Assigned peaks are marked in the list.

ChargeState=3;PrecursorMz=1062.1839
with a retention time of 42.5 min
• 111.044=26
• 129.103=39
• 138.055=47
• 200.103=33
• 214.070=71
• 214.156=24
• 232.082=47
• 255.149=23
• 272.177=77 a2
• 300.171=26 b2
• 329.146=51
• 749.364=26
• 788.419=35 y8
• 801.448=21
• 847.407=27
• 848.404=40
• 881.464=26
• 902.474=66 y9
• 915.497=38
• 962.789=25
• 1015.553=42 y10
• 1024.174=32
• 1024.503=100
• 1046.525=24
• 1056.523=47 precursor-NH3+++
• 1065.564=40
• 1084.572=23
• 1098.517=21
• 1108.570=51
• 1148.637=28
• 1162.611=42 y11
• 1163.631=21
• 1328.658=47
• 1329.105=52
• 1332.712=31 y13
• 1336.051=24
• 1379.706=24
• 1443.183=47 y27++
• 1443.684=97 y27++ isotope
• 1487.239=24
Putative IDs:
1. WLPTEDSDEWKTSYGGGIFLNGADVISAR	60%
Observed mass: 3183.530 Da

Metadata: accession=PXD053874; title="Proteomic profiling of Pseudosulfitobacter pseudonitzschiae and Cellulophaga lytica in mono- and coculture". Species in the dataset: Cellulophaga lytica and Pseudosulfitobacter pseudonitzschiae. The sample: material: cells from agar colonies; medium: RMAR agar (1.2% agar). Protease: trypsin. Instrument used: Orbitrap Exploris 480. Fragmentation used: HCD.